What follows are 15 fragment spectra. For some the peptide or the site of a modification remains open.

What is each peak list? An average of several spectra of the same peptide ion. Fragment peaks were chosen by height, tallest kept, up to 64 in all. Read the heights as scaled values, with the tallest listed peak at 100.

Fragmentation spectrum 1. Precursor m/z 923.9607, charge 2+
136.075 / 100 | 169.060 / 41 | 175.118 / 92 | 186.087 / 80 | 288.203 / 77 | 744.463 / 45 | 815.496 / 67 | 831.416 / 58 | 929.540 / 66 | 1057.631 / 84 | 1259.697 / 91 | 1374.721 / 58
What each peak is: 169.060 b2-NH3 | 175.118 y1 | 186.087 b2 | 288.203 y2 | 744.463 y6 | 815.496 y7 | 831.416 y15 2+ | 929.540 y8 | 1057.631 y9 | 1259.697 y11 | 1374.721 y12
Top candidate: GQSEADSDKNATILELR (confidence 99%)
Modifications: none | Formula: C75H127N23O31 | Backbone bonds with an ion: 9 of 16

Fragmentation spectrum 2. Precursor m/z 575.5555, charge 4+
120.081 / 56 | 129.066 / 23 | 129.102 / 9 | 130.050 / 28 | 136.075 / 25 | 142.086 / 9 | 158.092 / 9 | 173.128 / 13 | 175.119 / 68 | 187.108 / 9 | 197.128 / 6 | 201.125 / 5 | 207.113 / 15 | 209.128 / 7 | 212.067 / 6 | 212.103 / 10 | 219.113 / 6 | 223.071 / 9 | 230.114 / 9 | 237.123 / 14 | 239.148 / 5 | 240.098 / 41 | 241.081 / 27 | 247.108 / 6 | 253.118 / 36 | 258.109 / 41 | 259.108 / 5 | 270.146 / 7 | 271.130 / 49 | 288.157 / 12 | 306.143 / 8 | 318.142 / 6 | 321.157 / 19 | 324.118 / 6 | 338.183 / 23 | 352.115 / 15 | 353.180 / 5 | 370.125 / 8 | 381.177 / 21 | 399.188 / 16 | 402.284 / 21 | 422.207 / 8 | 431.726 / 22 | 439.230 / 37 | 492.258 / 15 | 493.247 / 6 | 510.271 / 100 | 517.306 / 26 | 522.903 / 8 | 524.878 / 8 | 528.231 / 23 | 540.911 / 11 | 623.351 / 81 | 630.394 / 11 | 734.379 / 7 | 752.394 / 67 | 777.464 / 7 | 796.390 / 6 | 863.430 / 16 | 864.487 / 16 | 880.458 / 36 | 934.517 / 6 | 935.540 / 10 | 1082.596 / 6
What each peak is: 136.075 imm. Y | 158.092 y1-NH3 | 175.119 y1 | 321.157 y2-NH3 | 338.183 y2 | 422.207 y3-NH3 | 439.230 y3 | 492.258 y4-H2O | 510.271 y4 | 623.351 y5 | 734.379 y6-H2O | 752.394 y6
Top candidate: YQELM(+15.99)NVKLALDIEIATYR (confidence 90%)
Modifications: oxidation on M5 | Formula: C103H167N25O32S | Backbone bonds with an ion: 6 of 18

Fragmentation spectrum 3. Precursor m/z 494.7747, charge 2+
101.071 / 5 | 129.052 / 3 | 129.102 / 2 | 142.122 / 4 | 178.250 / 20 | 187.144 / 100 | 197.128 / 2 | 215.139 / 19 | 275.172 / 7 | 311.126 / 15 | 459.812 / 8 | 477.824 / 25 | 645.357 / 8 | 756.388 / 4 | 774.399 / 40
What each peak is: 129.102 y1-H2O | 187.144 a2 | 197.128 b2-H2O | 215.139 b2 | 645.357 y6 | 756.388 y7-H2O | 774.399 y7
Top candidate: ITENAANKK (confidence 90%)
Modifications: none | Formula: C41H73N13O15 | Backbone bonds with an ion: 2 of 8

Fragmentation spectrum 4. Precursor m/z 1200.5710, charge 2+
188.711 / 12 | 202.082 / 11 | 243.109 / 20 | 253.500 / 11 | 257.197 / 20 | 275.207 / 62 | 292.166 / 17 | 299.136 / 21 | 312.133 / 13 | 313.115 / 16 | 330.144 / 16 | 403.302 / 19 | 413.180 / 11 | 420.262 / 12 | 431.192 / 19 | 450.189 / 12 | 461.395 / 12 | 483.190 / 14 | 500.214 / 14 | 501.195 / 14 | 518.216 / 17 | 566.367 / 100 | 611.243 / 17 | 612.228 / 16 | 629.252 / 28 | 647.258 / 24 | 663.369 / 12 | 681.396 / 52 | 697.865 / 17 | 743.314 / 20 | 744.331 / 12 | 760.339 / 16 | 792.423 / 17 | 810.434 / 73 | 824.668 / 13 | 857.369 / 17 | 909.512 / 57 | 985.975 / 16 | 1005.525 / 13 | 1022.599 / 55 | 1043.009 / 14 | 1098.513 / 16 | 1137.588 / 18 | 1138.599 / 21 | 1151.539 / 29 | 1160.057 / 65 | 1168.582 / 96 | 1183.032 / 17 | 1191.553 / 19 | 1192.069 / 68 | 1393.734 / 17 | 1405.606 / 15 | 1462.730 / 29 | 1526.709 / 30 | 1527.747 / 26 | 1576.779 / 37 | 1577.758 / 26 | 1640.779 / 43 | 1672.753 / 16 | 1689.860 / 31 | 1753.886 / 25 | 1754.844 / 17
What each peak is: 202.082 internal NS | 243.109 internal QN | 257.197 y2-H2O | 275.207 y2 | 292.166 internal YK | 299.136 b3-H2O | 312.133 internal SQN-H2O | 330.144 internal SQN | 403.302 y3 | 413.180 b4-H2O | 420.262 internal YKK | 431.192 b4 | 500.214 b5-H2O | 501.195 b5-NH3 | 518.216 b5 | 566.367 y4 | 629.252 b6-H2O | 647.258 b6 | 663.369 y5-H2O | 681.396 y5 | 697.865 y11-H2O 2+ | 743.314 b7-NH3 | 760.339 b7 | 792.423 y6-H2O | 810.434 y6 | 857.369 b8-NH3 | 909.512 y7 | 1005.525 y8-NH3 | 1022.599 y8 | 1137.588 y9 | 1138.599 y9 isotope | 1168.582 prec-CH4SO 2+ | 1191.553 prec-H2O 2+ | 1192.069 prec-NH3 2+ | 1526.709 y12 | 1576.779 y13-CH4SO | 1577.758 y13-CH4SO isotope | 1640.779 y13 | 1689.860 y14-CH4SO | 1753.886 y14
Top candidate: TSQNSELNNM(+15.99)QDLVEDYKKK (confidence 99%)
Modifications: oxidation on M10 | Formula: C99H162N28O39S | Backbone bonds with an ion: 13 of 19

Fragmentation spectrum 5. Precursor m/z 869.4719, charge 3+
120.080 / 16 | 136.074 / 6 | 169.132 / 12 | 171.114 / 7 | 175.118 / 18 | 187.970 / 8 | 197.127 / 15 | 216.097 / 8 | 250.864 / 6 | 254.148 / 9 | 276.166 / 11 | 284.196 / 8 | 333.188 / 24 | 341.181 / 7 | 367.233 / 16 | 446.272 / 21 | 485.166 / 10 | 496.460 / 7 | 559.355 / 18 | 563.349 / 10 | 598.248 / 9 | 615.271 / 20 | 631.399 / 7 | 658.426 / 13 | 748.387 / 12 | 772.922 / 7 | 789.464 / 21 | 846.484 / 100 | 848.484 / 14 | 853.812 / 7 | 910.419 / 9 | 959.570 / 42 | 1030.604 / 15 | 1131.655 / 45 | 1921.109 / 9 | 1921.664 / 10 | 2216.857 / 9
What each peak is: 120.080 imm. F | 169.132 internal PV-CO | 171.114 internal GI | 175.118 y1 | 197.127 internal PV | 216.097 b2 | 254.148 internal PVG | 276.166 y2 | 284.196 internal GIL | 333.188 y3 | 341.181 internal SPVG | 367.233 internal PVGI | 446.272 y4 | 485.166 b5-NH3 | 559.355 y5 | 598.248 b6-NH3 | 615.271 b6 | 658.426 y6 | 789.464 y7 | 846.484 y8 | 959.570 y9 | 1030.604 y10 | 1131.655 y11
Top candidate: TNDGNIFFSPVGILTAIGMVLLGTR (confidence 99%)
Modifications: none | Formula: C118H192N30O34S | Backbone bonds with an ion: 13 of 24

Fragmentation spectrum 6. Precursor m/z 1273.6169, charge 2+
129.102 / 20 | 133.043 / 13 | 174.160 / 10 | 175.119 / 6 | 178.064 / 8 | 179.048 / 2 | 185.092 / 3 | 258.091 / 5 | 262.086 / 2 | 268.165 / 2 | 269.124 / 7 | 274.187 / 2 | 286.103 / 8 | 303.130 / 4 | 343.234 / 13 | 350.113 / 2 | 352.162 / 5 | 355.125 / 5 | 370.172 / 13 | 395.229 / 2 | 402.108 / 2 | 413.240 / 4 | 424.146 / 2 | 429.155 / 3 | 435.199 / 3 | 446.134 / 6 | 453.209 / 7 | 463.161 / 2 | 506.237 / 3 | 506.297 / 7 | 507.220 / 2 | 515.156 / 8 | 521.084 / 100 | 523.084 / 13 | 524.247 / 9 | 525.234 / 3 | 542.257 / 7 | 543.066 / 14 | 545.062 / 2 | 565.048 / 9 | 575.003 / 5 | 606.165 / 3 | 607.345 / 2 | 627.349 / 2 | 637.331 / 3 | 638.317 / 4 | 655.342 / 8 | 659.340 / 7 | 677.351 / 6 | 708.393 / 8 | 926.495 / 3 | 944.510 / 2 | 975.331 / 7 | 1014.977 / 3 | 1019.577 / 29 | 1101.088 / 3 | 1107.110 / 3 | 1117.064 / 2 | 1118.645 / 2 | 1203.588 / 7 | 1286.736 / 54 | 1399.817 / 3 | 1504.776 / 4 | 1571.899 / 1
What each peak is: 129.102 y1-H2O | 133.043 imm. C(cam) | 268.165 internal PAV | 269.124 internal PGN | 286.103 b3 | 343.234 y3 | 370.172 internal PGNT | 413.240 internal PTIT | 429.155 internal C(+57.02)PGN | 446.134 b4 | 506.297 y4 | 542.257 internal PGNTTA | 606.165 b5 | 607.345 y5 | 677.351 internal PTITTY | 708.393 y6 | 975.331 b9 | 1019.577 y9 | 1118.645 y10 | 1286.736 y12 | 1399.817 y13 | 1571.899 y15
Top candidate: (+42.01)-ADGC(+57.02)C(+57.02)PGNTTAIPAVPTITTYPVK (confidence 99%)
Modifications: acetylation on the N-terminus, carbamidomethylation on C4 and carbamidomethylation on C5 | Formula: C110H176N28O37S2 | Backbone bonds with an ion: 12 of 23

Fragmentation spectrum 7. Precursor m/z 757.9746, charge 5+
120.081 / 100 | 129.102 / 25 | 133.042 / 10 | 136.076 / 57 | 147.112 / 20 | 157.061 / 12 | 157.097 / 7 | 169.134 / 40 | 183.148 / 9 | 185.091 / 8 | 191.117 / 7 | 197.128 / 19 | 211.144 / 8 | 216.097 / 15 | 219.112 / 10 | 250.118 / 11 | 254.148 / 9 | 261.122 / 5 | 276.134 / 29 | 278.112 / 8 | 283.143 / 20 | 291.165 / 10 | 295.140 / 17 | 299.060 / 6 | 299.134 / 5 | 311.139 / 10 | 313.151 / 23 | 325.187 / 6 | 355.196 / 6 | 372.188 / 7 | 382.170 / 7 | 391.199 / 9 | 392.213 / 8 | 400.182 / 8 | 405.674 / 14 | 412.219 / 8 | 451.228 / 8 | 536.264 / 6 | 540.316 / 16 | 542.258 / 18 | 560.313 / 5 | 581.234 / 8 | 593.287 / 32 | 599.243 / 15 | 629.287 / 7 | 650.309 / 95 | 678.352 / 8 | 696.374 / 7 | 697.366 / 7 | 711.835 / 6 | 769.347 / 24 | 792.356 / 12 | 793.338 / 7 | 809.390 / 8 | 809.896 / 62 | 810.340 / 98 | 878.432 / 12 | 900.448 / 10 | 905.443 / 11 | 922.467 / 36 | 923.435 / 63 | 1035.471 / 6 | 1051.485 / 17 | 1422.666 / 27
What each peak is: 120.081 imm. F | 129.102 y1-H2O | 133.042 imm. C(cam) | 136.076 imm. Y | 147.112 y1 | 157.097 internal VG | 169.134 internal PV-CO | 183.148 internal PI-CO | 185.091 internal PS | 191.117 internal AF-CO | 197.128 internal PV | 211.144 internal PI | 216.097 internal SQ | 219.112 internal AF | 254.148 internal PVG | 276.134 internal FQ | 283.143 a2 | 291.165 y3 | 295.140 internal PSQ-H2O | 299.134 internal SNP | 311.139 b2 | 313.151 internal PSQ | 325.187 internal NPI | 355.196 internal PVGT | 392.213 y4 | 400.182 internal PSQS | 405.674 y9 2+ | 412.219 internal SNPI | 536.264 y6 | 542.258 internal PSQSAA | 581.234 b5-H2O | 593.287 y7 | 599.243 b5 | 650.309 y8 | 711.835 y16 2+ | 792.356 b7-NH3 | 809.390 b7 | 809.896 y18 2+ | 810.340 y9 | 905.443 b8-NH3 | 922.467 b8 | 923.435 y10 | 1051.485 y11 | 1422.666 y16
Top candidate: YFSSNPIIPSQSAASSAIAFQPVGTGGVQLC(+57.02)GGGSTGSK (confidence 90%)
Modifications: carbamidomethylation on C31 | Formula: C164H257N45O56S | Backbone bonds with an ion: 15 of 38

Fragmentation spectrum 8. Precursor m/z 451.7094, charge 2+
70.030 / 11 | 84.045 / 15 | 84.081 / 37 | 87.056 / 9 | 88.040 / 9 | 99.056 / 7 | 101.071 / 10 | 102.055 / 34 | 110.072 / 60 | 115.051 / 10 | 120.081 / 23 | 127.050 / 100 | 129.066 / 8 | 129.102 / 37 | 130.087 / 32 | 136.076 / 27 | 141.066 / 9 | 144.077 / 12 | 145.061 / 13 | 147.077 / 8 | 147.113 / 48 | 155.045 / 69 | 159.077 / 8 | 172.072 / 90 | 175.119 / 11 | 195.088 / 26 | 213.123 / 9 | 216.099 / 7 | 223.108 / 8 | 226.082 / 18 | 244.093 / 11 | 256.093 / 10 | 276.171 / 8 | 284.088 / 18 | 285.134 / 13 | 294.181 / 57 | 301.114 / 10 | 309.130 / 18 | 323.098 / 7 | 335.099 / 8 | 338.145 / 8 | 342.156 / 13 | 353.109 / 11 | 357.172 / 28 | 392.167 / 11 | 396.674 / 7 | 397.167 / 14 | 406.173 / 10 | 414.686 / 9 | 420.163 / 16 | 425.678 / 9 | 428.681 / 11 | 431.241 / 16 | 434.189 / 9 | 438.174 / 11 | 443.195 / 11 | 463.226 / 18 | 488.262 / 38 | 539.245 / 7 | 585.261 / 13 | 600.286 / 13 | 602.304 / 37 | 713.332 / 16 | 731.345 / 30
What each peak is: 84.045 imm. E-H2O | 84.081 imm. K-NH3 | 87.056 imm. N | 102.055 imm. E | 110.072 imm. H | 120.081 imm. F | 129.102 y1-H2O | 130.087 y1-NH3 | 144.077 a2 | 147.113 y1 | 155.045 b2-NH3 | 172.072 b2 | 195.088 internal GH | 216.099 internal NE-CO | 226.082 internal NE-H2O | 244.093 internal NE | 276.171 y2-H2O | 284.088 b3-NH3 | 285.134 internal HF | 294.181 y2 | 301.114 b3 | 309.130 internal NGH | 342.156 internal GHF | 357.172 y6-H2O 2+ | 414.686 y7-NH3 2+ | 431.241 y3 | 438.174 internal ENGH | 443.195 prec-NH3 2+ | 488.262 y4 | 602.304 y5 | 713.332 y6-H2O | 731.345 y6
Top candidate: GNENGHFK (confidence 99%)
Modifications: none | Formula: C38H55N13O13 | Backbone bonds with an ion: 6 of 7

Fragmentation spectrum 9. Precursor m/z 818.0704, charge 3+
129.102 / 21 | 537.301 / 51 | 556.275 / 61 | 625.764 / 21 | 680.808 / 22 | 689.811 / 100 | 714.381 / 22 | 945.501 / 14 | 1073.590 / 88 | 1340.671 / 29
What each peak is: 129.102 y1-H2O | 537.301 y8 2+ | 945.501 y7 | 1073.590 y8
Top candidate: RC(+57.02)EIM(+15.99)RETRMQKQQEREK (confidence 35%) or RC(+57.02)EIMRETRM(+15.99)QKQQEREK (confidence 25%)

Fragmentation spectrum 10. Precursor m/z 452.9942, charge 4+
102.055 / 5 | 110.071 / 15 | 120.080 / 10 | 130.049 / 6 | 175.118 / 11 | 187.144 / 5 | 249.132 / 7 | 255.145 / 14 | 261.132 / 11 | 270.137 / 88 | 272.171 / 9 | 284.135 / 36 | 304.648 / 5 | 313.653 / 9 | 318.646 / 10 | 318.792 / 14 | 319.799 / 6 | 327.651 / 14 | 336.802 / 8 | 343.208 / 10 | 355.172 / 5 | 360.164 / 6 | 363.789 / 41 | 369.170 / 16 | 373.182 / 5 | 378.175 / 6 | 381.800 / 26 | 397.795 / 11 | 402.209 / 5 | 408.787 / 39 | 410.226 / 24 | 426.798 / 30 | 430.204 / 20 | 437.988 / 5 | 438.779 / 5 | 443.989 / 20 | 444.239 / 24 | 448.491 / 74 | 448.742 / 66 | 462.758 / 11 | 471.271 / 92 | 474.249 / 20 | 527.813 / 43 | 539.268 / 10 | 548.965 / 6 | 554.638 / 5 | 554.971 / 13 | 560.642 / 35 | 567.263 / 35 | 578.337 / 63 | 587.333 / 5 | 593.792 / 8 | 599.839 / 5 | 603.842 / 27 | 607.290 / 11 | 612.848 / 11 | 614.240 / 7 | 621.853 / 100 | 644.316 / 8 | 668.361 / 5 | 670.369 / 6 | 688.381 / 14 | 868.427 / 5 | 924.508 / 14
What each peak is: 102.055 a1 | 110.071 imm. H | 130.049 b1 | 175.118 y1 | 255.145 y2-NH3 | 272.171 y2 | 284.135 b5 2+ | 318.646 b6-H2O 2+ | 327.651 b6 2+ | 343.208 y3 | 355.172 b3-H2O | 369.170 b7-H2O 2+ | 373.182 b3 | 378.175 b7 2+ | 402.209 a4 | 430.204 b4 | 448.491 prec-H2O 4+ | 448.742 prec-NH3 4+ | 462.758 y8-NH3 2+ | 471.271 y8 2+ | 474.249 y4 | 527.813 y9 2+ | 539.268 a5 | 560.642 y15 3+ | 567.263 b5 | 578.337 y10 2+ | 587.333 y5 | 612.848 y11-H2O 2+ | 621.853 y11 2+ | 668.361 b12 2+ | 670.369 y6-H2O | 688.381 y6 | 868.427 b8 | 924.508 y8-NH3
Top candidate: (+42.01)-SSRGHSTLPRTLMAPR (confidence 99%)
Modifications: acetylation on the N-terminus | Formula: C75H129N27O23S | Backbone bonds with an ion: 13 of 15

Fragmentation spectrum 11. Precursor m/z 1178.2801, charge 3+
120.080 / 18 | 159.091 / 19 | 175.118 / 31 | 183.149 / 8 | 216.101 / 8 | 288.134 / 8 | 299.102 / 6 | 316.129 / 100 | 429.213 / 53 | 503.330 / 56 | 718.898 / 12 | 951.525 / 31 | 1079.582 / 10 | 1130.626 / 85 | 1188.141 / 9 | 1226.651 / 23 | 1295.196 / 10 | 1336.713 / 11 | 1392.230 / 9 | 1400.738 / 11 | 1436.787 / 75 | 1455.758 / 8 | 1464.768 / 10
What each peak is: 120.080 imm. F | 159.091 imm. W | 175.118 y1 | 288.134 a2 | 316.129 b2 | 429.213 b3 | 503.330 y4 | 718.898 y12 2+ | 951.525 y8 | 1079.582 y9 | 1130.626 y19 2+ | 1188.141 y20 2+ | 1226.651 y10 | 1436.787 y12
Top candidate: WELLQQM(+15.99)NVDTRPINLEPIFQGYIDSLKR (confidence 90%)
Modifications: oxidation on M7 | Formula: C159H250N42O47S | Backbone bonds with an ion: 10 of 28

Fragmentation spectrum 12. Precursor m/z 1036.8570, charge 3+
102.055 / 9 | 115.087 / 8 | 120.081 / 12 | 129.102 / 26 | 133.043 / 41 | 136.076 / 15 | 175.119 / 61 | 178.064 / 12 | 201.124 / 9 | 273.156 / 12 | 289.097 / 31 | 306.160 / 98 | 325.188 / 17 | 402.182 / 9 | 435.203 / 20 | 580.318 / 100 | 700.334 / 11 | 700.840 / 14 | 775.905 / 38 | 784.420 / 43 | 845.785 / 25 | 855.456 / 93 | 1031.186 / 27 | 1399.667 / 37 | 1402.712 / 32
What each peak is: 102.055 imm. E | 133.043 a1 | 175.119 y1 | 289.097 b2 | 306.160 y2 | 402.182 b3 | 435.203 y3 | 580.318 y9 2+ | 700.334 b12 2+ | 700.840 b12 2+ isotope | 775.905 y13-NH3 2+ | 784.420 y13 2+ | 855.456 y15 2+ | 1031.186 prec-NH3 3+ | 1399.667 b12
Top candidate: C(+57.02)QLGDRLNVEVDAAPPVDLNRVLEEMR (confidence 90%)
Modifications: carbamidomethylation on C1 | Formula: C130H218N40O44S2 | Backbone bonds with an ion: 8 of 26

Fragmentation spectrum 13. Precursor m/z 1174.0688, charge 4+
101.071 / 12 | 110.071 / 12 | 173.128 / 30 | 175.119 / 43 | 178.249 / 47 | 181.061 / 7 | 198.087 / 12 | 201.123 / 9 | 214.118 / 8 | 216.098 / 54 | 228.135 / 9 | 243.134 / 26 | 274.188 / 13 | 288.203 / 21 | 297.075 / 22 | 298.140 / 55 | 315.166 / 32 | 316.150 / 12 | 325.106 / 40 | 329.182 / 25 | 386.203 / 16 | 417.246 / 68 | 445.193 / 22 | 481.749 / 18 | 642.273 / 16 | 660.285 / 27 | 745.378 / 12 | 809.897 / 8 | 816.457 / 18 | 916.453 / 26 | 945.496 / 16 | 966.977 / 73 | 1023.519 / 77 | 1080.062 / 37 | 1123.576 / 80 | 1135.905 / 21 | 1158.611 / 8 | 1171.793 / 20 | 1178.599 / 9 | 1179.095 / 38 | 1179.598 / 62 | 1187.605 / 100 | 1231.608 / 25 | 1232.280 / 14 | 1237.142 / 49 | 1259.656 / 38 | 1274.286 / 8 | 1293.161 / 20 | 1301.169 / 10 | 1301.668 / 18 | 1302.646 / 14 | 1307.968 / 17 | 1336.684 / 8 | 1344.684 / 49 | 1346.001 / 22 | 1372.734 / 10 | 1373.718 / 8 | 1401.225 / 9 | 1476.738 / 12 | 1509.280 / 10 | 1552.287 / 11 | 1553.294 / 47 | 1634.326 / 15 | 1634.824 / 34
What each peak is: 101.071 imm. Q | 110.071 imm. H | 173.128 internal SL-CO | 175.119 y1 | 198.087 internal NT-H2O | 201.123 internal SL | 214.118 internal NV | 216.098 internal NT | 228.135 internal QV | 243.134 internal LE | 298.140 b3-H2O | 315.166 internal SQV | 316.150 b3 | 329.182 internal NTL | 417.246 y3 | 445.193 b4 | 642.273 b6-H2O | 660.285 b6 | 745.378 y12 2+ | 809.897 y13 2+ | 916.453 y15 2+ | 966.977 y16 2+ | 1023.519 y17 2+ | 1080.062 y18 2+ | 1123.576 y19 2+ | 1178.599 y20-H2O 2+ | 1179.095 y20-NH3 2+ | 1179.598 y20-NH3 2+ isotope | 1187.605 y20 2+ | 1237.142 y21 2+ | 1301.169 y22 2+ | 1301.668 y22 2+ isotope | 1344.684 y23 2+ | 1401.225 y24 2+ | 1552.287 y27 2+
Top candidate: DSLENTLTESEAHYSSQLSQVQSLITNVESQLAEIRC(+57.02)DLER (confidence 90%)
Modifications: carbamidomethylation on C37 | Formula: C195H318N56O76S | Backbone bonds with an ion: 18 of 40

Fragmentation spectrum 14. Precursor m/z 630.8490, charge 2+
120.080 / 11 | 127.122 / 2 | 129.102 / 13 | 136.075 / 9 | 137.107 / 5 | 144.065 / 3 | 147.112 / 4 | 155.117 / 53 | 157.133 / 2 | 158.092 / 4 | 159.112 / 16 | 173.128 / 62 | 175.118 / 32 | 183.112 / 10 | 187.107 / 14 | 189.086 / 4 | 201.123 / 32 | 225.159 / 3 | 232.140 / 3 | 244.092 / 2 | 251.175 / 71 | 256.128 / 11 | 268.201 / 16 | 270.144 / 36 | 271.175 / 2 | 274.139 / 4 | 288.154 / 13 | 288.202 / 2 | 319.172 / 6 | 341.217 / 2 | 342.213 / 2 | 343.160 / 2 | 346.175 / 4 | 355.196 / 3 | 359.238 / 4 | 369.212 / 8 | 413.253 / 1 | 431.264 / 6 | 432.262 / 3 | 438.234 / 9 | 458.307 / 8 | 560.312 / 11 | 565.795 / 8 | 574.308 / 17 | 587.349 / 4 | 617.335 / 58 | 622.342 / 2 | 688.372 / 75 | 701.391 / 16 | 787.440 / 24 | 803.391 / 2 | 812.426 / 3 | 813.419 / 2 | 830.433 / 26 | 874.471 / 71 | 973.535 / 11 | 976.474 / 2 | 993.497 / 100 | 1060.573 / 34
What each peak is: 158.092 y1-NH3 | 159.112 internal SV-CO | 173.128 a2 | 175.118 y1 | 183.112 b2-H2O | 187.107 internal SV | 201.123 b2 | 232.140 y2 | 256.128 internal SVS-H2O | 270.144 b3-H2O | 274.139 internal SVS | 288.154 b3 | 319.172 y3 | 369.212 b4-H2O | 560.312 y6 | 617.335 y7 | 688.372 y8 | 787.440 y9 | 874.471 y10 | 973.535 y11 | 1060.573 y12
Top candidate: SISVSVAGGALSGR (confidence 99%)
Modifications: none | Formula: C52H93N17O19 | Backbone bonds with an ion: 10 of 13

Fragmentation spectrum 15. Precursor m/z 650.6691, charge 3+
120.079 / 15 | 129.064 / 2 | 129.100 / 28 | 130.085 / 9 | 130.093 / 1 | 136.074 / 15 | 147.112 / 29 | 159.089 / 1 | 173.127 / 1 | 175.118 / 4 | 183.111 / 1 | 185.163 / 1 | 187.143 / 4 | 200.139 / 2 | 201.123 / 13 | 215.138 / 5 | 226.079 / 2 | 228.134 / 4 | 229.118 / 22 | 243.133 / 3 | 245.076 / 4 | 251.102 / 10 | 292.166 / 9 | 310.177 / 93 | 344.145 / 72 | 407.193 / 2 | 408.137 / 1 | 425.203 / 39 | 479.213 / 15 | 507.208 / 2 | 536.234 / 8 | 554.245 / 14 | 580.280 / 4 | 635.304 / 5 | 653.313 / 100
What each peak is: 129.100 y1-H2O | 130.085 y1-NH3 | 136.074 imm. Y | 147.112 y1 | 201.123 a2 | 215.138 internal EL-CO | 229.118 b2 | 243.133 internal EL | 245.076 internal ED | 292.166 y2-H2O | 310.177 y2 | 344.145 internal VED | 407.193 y3-H2O | 408.137 internal EDY | 425.203 y3 | 507.208 internal VEDY | 536.234 y4-H2O | 554.245 y4 | 635.304 y5-H2O | 653.313 y5
Top candidate: LDSELRNVRDVVEDYK (confidence 90%)
Modifications: none | Formula: C83H136N24O30 | Backbone bonds with an ion: 6 of 15

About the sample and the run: Source organism: Homo sapiens. The experiment used HCD for fragmentation.